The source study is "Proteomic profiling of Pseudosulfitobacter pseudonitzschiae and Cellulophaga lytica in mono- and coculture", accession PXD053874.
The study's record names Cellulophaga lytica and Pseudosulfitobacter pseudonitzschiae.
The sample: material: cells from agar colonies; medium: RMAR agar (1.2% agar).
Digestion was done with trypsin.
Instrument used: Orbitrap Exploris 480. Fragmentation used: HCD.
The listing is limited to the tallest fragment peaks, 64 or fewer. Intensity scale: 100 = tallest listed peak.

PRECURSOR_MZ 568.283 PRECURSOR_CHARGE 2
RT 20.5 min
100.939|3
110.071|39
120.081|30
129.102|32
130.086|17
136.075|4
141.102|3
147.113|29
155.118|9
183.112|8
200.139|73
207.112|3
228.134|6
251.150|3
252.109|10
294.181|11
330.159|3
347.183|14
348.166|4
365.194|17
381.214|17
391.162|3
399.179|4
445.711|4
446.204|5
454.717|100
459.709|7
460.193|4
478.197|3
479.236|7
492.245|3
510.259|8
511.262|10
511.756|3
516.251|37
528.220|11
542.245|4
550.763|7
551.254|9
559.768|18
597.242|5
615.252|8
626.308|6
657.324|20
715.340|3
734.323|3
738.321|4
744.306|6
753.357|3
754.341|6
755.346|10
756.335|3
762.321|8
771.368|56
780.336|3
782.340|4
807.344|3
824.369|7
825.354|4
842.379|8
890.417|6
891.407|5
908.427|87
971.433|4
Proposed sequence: NIHNFESFK (confidence 99%)
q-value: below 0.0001
Protein: Integral membrane protein (Celly_0283, F0RH80)
Location: 281-289
Protein's organism: Cellulophaga lytica
Order not fixed by the main ion series: none
Marked peaks: 147.113 is y(1), 294.181 is y(2), 381.214 is y(3), 510.259 is y(4), 657.324 is y(5), 771.368 is y(6), 908.427 is y(7), 454.717 is y(7)^2, 511.262 is y(8)^2, 228.134 is b(2), 365.194 is b(3), 479.236 is b(4), 626.308 is b(5), 755.346 is b(6), 842.379 is b(7), 129.102 is y(1)-H2O, 130.086 is y(1)-NH3, 492.245 is y(4)-H2O, 753.357 is y(6)-H2O, 754.341 is y(6)-NH3, 890.417 is y(7)-H2O, 891.407 is y(7)-NH3, 445.711 is y(7)-H2O^2, 446.204 is y(7)-NH3^2, 347.183 is b(3)-H2O, 348.166 is b(3)-NH3, 738.321 is b(6)-NH3, 824.369 is b(7)-H2O, 825.354 is b(7)-NH3, 971.433 is b(8)-H2O, 200.139 is a(2), 559.768 is p-NH3^2, 251.150 is internal IH, 252.109 is internal HN, 391.162 is internal NFE, 399.179 is internal HNF, 478.197 is internal NFES, 528.220 is internal HNFE, 110.071 is H immonium, 120.081 is F immonium